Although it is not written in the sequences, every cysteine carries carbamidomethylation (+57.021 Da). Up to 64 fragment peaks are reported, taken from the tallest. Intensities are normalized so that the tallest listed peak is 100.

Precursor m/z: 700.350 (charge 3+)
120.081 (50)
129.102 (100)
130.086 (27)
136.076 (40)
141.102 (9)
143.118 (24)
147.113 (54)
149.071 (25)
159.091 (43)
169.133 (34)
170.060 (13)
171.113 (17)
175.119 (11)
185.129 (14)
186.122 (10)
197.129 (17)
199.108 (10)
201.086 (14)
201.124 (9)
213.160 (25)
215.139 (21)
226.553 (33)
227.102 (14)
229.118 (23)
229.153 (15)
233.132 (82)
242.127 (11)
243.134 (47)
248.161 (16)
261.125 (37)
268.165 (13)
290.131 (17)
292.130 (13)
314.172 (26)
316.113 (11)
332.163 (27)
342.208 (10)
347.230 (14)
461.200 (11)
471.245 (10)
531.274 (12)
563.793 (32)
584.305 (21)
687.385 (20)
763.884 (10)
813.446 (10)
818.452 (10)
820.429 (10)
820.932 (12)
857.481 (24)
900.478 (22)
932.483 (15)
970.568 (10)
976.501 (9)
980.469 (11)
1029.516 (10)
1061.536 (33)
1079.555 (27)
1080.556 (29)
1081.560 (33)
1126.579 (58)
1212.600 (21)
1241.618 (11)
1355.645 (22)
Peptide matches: {"M[Oxidation]LAELAVNDPESFKEYVK": "99%"}
Calculated monoisotopic mass: 2098.0293 Da | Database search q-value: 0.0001 | Protein: Large ribosomal subunit protein bL20 (rplT, H9UA49) | Location: 93-110 | Stretches of unproven order: L5-V7, F13-V17
Explained peaks: F immonium 120.08, y(1)-H2O 129.10, y(1)-NH3 130.09, Y immonium 136.08, y(1) 147.11, b(2)-CH4SO 197.13, y(2)-NH3 229.15, a(2) 233.13, b(2) 261.13, b(3)-CH4SO 268.17, int LAE 314.17, b(3) 332.16, b(4) 461.20, y(9)^2 563.79, y(6) 813.45, y(7) 900.48, y(17)^2 976.50, y(8) 1029.52, y(9) 1126.58, y(10) 1241.62, y(11) 1355.65

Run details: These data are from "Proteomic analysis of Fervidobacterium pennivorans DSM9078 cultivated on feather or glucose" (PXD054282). The specimen is from Fervidobacterium pennivorans DSM 9078. Recorded for this sample: strain: DSM 9078; genome: CP003260. The protease here was trypsin. The instrument was Orbitrap Exploris 480.